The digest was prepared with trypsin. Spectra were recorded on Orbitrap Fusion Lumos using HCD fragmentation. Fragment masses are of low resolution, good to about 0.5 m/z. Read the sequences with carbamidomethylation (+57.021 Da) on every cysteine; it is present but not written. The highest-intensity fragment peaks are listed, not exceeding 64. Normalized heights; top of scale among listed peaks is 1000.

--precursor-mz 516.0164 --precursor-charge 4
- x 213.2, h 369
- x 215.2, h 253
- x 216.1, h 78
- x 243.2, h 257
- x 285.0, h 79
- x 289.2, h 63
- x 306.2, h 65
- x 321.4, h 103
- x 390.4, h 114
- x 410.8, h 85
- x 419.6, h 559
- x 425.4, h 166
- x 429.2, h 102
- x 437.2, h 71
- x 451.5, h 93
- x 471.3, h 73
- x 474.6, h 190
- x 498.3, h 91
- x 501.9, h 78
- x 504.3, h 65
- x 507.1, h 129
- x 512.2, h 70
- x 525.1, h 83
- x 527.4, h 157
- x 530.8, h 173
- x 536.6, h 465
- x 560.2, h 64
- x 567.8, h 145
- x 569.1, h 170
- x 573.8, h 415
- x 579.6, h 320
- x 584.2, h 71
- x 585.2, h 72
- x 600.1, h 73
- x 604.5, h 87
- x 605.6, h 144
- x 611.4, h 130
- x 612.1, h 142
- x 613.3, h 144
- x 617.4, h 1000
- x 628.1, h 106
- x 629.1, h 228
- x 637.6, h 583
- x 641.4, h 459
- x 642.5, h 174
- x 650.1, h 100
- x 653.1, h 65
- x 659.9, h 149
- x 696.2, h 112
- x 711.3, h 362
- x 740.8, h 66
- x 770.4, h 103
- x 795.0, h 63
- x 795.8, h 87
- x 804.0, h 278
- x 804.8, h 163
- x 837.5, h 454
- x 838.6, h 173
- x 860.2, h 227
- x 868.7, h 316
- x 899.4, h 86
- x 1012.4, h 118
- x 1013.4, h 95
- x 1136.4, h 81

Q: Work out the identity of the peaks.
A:
| m/z | ion |
|---|---|
| 289.2 | y2 |
| 390.4 | y3 |
| 527.4 | y4 |
| 837.5 | y7 |
| 569.1 | y10^2 |
| 637.6 | y11^2 |
| 425.4 | y11^3 |
| 804.0 | y13^2 |
| 536.6 | y13^3 |
| 868.7 | y14^2 |
| 579.6 | y14^3 |
| 617.4 | y15^3 |
| 650.1 | y16^3 |
| 213.2 | b2 |
| 795.0 | y13-18^2 |
| 437.2 | b4-18 |
| 770.4 | b6-18 |
| 321.4 | y5^2 or b5^2 |
| 641.4 | y5 or b5 |
| 711.3 | y12^2 or b12^2 |
| 838.6 | y7 M+1 |

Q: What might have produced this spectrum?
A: LVIEWFHNGQPVNHTNR
ID confidence: almost certain, 99%